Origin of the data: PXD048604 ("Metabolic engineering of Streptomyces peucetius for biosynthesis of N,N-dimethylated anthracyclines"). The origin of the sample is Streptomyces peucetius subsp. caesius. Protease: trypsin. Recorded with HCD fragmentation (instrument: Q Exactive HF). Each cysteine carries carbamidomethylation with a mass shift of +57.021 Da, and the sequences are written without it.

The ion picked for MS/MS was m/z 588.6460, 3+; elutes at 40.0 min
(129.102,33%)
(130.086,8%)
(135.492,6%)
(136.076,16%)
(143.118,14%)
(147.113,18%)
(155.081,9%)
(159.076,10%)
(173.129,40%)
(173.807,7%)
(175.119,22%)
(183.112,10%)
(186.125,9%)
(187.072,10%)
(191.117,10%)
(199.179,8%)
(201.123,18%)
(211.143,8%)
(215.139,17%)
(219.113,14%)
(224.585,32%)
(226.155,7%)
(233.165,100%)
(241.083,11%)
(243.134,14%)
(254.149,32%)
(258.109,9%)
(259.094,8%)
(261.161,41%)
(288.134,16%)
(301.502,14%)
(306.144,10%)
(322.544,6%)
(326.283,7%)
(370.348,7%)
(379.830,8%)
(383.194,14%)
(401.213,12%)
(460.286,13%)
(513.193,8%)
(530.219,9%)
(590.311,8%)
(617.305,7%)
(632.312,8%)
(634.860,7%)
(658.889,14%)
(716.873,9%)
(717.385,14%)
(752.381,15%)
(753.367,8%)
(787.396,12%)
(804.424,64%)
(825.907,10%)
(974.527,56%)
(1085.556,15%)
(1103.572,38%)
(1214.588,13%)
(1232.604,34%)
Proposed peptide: IFASIEEGISQENAKK - 0.99
Explained intensity: 70%
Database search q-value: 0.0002
Protein: Nucleotide-binding protein OGH68_21505 (OGH68_21505, A0ABY6I9V0)
Location: 93-108
Protein's organism: Streptomyces peucetius
Stretches of unproven order: S4-I5, G8-I9, Q11-E12, N13-K15
Fragment matches: a2 at 233.165 | y7 at 804.424 | y9 at 974.527 | b2 at 261.161 | int(SI-28) at 173.129 | y10 at 1103.572 | y11 at 1232.604 | y1-18 at 129.102 | int(SI) at 201.123 | y1 at 147.113 | int(IE-28) at 215.139 | int(FAS-18) at 288.134 | y14(2+) at 752.381 | y10-18 at 1085.556 | y6 at 717.385 | int(IE) at 243.134 | int(FA) at 219.113 | y11-18 at 1214.588 | y4 at 460.286 | y7-17 at 787.396 | b4-18 at 401.213 | int(EE-18) at 241.083 | int(FA-28) at 191.117 | int(FAS) at 306.144 | int(SI-18) at 183.112 | int(EG) at 187.072 | int(AS) at 159.076 | y15(2+) at 825.907 | y13(2+) at 716.873 | int(QE) at 258.109 | int(EE) at 259.094 | y1-17 at 130.086